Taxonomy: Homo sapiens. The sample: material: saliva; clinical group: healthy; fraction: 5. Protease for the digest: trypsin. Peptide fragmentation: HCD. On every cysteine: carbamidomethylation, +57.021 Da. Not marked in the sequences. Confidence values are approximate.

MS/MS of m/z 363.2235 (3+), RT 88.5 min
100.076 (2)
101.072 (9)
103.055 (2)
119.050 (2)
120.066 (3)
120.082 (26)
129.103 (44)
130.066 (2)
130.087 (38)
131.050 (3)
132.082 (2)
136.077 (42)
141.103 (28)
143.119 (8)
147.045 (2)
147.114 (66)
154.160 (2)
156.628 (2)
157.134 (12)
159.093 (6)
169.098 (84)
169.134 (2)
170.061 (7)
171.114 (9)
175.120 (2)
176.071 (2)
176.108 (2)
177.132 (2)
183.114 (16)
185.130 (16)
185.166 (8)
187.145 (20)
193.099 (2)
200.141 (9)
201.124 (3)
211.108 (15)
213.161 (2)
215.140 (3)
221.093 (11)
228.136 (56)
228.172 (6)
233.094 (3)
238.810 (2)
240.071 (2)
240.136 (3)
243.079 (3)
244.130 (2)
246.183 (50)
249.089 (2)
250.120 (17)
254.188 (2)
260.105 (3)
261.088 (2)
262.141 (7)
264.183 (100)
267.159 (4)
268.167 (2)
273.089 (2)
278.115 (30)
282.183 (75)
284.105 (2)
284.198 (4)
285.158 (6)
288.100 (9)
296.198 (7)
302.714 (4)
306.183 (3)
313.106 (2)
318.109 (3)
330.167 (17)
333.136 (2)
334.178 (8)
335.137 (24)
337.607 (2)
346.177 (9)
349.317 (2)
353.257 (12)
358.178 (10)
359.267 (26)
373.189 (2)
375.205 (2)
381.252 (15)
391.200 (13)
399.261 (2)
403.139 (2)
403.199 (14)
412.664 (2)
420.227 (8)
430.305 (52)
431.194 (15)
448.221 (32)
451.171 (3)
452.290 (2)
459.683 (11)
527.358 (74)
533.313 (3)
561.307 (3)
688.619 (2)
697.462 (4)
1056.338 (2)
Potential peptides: {"LNYGIPAIVK": "near certain, 99%"}
Matched intensity: 78% | Bonds covered: 8 of 9 | From protein: Junction plakoglobin (JUP, P14923) | Position in protein: 478-487
Peak assignments:
264.183 y(5)++
169.098 int PA
282.183 int IPA
527.358 y(5)
147.114 y(1)
228.136 b(2)
430.305 y(4)
246.183 y(2)
129.103 y(1)-H2O
136.077 imm(Y)
130.087 y(1)-NH3
448.221 b(4)
278.115 int NY
141.103 int PA-CO
359.267 y(3)
335.137 int NYG
250.120 int NY-CO
185.130 int AI
381.252 int PAIV
431.194 b(4)-NH3
211.108 b(2)-NH3
391.200 b(3)
157.134 int AI-CO
221.093 int YG
171.114 int GI
200.141 a(2)
185.166 int IV-CO
420.227 a(4)
334.178 int YGI
143.119 int GI-CO
228.172 y(2)-H2O
284.198 int AIV
697.462 y(7)
561.307 b(5)
533.313 a(5)
213.161 int IV
373.189 b(3)-H2O
193.099 int YG-CO
268.167 int GIP